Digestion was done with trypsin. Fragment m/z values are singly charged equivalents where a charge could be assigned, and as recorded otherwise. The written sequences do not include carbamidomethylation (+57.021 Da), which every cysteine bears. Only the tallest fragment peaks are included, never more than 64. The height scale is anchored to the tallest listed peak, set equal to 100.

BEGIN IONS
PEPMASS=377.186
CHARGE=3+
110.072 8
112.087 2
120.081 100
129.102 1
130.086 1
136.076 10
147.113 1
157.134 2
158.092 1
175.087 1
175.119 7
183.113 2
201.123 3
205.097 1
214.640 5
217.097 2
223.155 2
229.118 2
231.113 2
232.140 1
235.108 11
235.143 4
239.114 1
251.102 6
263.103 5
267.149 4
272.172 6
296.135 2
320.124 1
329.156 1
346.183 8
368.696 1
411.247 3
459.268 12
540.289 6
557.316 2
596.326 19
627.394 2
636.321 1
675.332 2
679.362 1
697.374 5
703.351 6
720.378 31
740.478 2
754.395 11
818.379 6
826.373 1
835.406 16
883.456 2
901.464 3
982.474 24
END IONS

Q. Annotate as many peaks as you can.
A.
175.119 → y1 +R
272.172 → y2 +P
214.640 → y3 2+ +R
557.316 → y4 +E
720.378 → y5 +Y
835.406 → y6 +D
982.474 → y7 +F
158.092 → y1-NH3
411.247 → y3-NH3
540.289 → y4-NH3
703.351 → y5-NH3
818.379 → y6-NH3
267.149 → a2
235.108 → internal FD-CO
263.103 → internal FD
112.087 → Imm-R-NH3
120.081 → Imm-F
136.076 → Imm-Y

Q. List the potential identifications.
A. FFDYERPR, probability 99%

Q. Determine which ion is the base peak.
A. m/z 120.081 is due to Imm-F, that is, the immonium ion of phenylalanine.